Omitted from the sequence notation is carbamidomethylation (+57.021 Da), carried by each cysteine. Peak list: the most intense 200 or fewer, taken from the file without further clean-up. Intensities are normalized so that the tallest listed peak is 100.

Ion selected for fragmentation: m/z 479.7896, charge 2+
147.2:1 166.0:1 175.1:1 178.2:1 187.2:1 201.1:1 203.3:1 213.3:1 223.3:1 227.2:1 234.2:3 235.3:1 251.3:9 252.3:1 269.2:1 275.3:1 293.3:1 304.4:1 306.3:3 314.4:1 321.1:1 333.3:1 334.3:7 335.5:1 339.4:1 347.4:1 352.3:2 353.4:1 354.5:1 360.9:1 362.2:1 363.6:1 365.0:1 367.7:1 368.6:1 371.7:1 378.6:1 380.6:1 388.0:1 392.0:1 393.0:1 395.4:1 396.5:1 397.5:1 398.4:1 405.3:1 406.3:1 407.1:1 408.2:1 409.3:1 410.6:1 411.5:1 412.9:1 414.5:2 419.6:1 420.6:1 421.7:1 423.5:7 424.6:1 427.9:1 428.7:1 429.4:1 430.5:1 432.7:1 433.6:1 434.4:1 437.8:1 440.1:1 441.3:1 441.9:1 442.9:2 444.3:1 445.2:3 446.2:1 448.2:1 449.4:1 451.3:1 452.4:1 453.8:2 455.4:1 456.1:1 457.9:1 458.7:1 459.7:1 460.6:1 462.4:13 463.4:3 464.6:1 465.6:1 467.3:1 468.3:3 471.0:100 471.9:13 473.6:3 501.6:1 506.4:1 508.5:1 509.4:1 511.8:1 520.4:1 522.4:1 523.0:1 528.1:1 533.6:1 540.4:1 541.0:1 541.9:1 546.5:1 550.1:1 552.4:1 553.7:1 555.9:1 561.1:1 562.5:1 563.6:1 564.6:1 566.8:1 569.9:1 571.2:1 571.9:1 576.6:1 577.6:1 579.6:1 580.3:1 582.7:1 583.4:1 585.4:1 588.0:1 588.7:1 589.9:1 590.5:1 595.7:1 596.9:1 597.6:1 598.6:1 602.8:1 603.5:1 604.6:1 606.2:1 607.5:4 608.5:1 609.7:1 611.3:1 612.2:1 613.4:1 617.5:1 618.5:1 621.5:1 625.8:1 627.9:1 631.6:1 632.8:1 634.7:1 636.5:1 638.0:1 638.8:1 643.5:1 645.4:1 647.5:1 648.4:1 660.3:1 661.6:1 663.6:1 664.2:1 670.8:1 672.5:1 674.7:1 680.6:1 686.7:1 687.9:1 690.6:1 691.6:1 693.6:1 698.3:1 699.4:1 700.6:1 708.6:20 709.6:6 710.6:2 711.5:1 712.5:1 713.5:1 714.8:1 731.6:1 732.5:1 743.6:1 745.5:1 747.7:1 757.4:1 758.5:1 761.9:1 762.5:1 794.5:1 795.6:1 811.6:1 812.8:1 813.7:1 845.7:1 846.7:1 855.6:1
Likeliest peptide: LHTVLFTK 99%
PTMs: none
Molecular formula: C46H75N11O11
Calculated mass: 957.5648 Da
Precursor error: -0.1 ppm
Bond coverage: 2 of 7
From protein: Phosphatidylinositol 3,4,5-trisphosphate-dependent Rac exchanger 1 protein (Prex1, Q69ZK0)
Stretches of unproven order: L1-H2, V4-K8
Matched peaks:
- 234.2: b2-17
- 251.3: b2
- 334.3: b3-18
- 352.3: b3
- 353.4: b3 M+1
- 414.5: y7-18^2
- 471.0: prec-18^2
- 607.5: y5
- 608.5: y5 M+1
- 708.6: y6
- 709.6: y6 M+1

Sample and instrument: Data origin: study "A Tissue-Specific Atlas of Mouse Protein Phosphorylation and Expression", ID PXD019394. The sample was sourced from Mus musculus. Experimental condition: run type: fraction series; material: brain; extract: whole proteome, in-gel tryptic digest; fraction: 3. The digest was prepared with trypsin. Fragment spectra were generated by CID and measured on LTQ Orbitrap. Low-resolution MS/MS; allow 0.5 m/z on fragment masses.